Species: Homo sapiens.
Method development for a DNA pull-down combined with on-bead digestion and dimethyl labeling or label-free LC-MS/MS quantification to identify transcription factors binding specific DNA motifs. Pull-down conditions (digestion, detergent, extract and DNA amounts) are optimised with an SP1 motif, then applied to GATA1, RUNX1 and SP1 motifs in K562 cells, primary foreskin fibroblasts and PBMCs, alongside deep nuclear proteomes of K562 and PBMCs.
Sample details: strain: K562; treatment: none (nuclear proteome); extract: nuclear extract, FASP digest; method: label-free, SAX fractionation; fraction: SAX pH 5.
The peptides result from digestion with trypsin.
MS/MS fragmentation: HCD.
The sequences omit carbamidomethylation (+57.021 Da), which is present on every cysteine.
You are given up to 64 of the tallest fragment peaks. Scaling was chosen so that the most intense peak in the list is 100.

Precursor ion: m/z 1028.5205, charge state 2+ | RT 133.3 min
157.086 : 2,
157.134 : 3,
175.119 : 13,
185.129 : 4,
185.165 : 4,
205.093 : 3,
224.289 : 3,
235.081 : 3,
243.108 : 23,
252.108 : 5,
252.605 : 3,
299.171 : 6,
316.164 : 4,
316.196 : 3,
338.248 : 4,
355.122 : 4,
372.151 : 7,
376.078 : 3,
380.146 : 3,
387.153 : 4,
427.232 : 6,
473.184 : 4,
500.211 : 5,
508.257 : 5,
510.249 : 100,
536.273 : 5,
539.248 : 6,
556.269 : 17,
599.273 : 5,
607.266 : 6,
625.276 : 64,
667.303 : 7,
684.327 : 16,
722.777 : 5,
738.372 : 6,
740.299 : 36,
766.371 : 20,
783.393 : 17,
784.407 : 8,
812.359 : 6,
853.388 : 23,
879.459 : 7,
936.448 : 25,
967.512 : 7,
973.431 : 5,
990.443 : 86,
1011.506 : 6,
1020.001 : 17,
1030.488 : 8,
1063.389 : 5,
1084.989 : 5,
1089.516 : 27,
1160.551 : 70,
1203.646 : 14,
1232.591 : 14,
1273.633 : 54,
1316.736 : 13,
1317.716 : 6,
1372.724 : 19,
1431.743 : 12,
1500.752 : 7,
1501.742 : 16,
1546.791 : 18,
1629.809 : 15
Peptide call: ALNQEQVIAVHIDN[+0.9840]GFMR
Assignment confidence: secure
Modifications: deamidation on N14
Bonds covered: 14 of 17
From protein: GMP synthase [glutamine-hydrolyzing] (GMPS, P49915)
Species: Homo sapiens
Order not shown by the fragments: A1-L2, G15-M17
Annotated peaks:
157.134 → a2
175.119 → y1
185.129 → b2
243.108 → int. NQ
299.171 → b3
372.151 → int. NQE
427.232 → b4
500.211 → int. NQEQ
510.249 → y4
539.248 → b5-NH3
556.269 → b5
625.276 → y5
667.303 → b6-NH3
684.327 → b6
740.299 → y6
766.371 → b7-NH3
783.393 → b7
853.388 → y7
879.459 → b8-NH3
936.448 → y16 2+
967.512 → b9
973.431 → y8-NH3
990.443 → y8
1020.001 → precursor-NH3 2+
1089.516 → y9
1160.551 → y10
1203.646 → b11
1273.633 → y11
1316.736 → b12
1372.724 → y12
1431.743 → b13
1500.752 → y13
1546.791 → b14
1629.809 → y14